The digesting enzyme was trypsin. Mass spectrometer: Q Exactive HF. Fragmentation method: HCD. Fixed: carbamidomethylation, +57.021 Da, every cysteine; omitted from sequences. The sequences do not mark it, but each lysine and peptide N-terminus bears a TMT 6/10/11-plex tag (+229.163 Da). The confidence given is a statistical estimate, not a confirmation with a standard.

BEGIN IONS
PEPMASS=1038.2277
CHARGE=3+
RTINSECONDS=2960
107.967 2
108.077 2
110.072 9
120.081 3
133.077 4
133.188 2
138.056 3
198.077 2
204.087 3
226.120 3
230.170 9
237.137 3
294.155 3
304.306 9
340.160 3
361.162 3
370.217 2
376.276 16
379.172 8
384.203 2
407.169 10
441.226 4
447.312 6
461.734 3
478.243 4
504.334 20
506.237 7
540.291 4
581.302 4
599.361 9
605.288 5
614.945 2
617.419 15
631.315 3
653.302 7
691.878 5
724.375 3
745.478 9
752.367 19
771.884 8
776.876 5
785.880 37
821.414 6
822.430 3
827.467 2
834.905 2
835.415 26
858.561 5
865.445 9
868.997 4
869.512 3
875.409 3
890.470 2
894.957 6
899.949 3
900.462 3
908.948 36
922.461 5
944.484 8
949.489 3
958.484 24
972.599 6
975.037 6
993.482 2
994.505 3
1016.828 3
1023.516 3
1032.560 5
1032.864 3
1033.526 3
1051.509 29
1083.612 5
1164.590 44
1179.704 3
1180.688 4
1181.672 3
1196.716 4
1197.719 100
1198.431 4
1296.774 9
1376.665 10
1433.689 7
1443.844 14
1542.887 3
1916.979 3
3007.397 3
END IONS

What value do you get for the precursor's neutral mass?
A neutral mass of 3111.661 Da follows from (m/z − 1.00728) × 3.

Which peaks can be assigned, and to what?
110.072: H immonium | 120.081: F immonium | 226.120: int. PQ | 230.170: tag ion | 237.137: int. HV | 294.155: int. GHV | 340.160: int. PQN | 376.276: y1 | 384.203: int. HVF | 407.169: int. PN[Deamidated]GH | 441.226: int. GHVF | 447.312: y2 | 504.334: y3 | 506.237: int. PN[Deamidated]GHV | 581.302: int. PQNLQ | 599.361: y9++ | 605.288: b4 | 617.419: y4 | 653.302: int. PN[Deamidated]GHVF | 745.478: y5 | 752.367: b5 | 776.876: b13-H2O++ | 785.880: b13++ | 835.415: b14++ | 858.561: y6 | 865.445: b6 | 868.997: y14++ | 899.949: b15-H2O++ | 908.948: b15++ | 922.461: b7 | 949.489: b16-H2O++ | 958.484: b16++ | 972.599: y7 | 975.037: y16++ | 1023.516: a8 | 1032.560: precursor-NH3+++ | 1051.509: b8 | 1164.590: b9 | 1180.688: y9-NH3 | 1197.719: y9 | 1296.774: y10 | 1376.665: b11 | 1433.689: b12 | 1443.844: y11

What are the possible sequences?
SCGAFLGELPN[Deamidated]GHVFVPQNLQLGAK, probability 98%

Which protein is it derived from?
Complement component receptor 1-like protein (Cr1l, Q63135), residues 293 to 317 (other genes whose proteins hold it: 3).

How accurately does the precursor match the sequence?
The m/z calculates to 1038.2267, so the error is +1.0 ppm.